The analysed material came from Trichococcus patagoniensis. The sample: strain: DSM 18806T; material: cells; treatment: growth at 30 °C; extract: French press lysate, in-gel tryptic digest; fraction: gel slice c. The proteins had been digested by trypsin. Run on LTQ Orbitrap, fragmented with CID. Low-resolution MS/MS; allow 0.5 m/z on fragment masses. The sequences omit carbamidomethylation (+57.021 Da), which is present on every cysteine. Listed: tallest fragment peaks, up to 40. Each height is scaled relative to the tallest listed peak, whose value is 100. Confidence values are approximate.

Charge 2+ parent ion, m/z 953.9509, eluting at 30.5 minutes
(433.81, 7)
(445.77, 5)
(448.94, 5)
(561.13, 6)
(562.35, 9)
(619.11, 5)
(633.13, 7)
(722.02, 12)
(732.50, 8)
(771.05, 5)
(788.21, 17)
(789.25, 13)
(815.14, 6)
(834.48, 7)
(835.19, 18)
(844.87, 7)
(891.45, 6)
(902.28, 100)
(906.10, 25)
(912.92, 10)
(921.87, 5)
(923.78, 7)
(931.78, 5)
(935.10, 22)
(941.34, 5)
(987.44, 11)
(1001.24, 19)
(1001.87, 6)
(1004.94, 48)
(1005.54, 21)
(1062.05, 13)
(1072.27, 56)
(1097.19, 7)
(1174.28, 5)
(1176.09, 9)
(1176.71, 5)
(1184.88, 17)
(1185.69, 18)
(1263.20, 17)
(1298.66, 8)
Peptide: M(ox)DADCIIAVGGGSPIDTAK
Assignment confidence: firm, 99%
Theoretical neutral mass: 1905.8812 Da | Mass error: +3.2 ppm | Cleavages seen: 11 of 18 | Protein: Lactaldehyde reductase (C8U37_110110, A0A2T5IK45) | Measured neutral mass: 1905.887 Da
Fragment assignments:
433.81: y4
448.94: b4
722.02: b6
771.05: y8-NH3
788.21: y8
835.19: b7
902.28: y10
906.10: b8
1001.24: y11
1062.05: b10
1072.27: y12
1176.09: b12
1185.69: y13
1263.20: b13
1298.66: y14